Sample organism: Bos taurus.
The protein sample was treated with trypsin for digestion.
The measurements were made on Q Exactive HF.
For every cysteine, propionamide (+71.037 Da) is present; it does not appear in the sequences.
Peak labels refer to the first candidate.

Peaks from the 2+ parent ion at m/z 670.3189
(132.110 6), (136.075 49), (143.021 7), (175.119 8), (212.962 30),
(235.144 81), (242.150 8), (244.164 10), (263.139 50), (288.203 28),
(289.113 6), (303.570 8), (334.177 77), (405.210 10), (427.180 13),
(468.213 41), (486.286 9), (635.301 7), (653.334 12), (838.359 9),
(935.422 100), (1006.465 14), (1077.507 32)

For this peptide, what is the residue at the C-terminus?
Arginine (R).

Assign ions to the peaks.
136.075 Y immonium, 175.119 y1, 235.144 a2, 242.150 int(VAA), 263.139 b2, 288.203 y2, 334.177 b3, 405.210 b4, 468.213 y8++, 838.359 y7, 935.422 y8, 1006.465 y9, 1077.507 y10

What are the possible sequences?
YVAAPSSSCDLR
ID confidence: very high
Alternatives: none close

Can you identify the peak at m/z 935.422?
The ion at m/z 935.422 is y8, corresponding to the last 8 residues (PSSSCDLR), charge 1+.

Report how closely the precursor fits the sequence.
Referenced to the computed m/z of 670.3192, the error is -0.4 ppm.

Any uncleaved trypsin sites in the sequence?
No, none.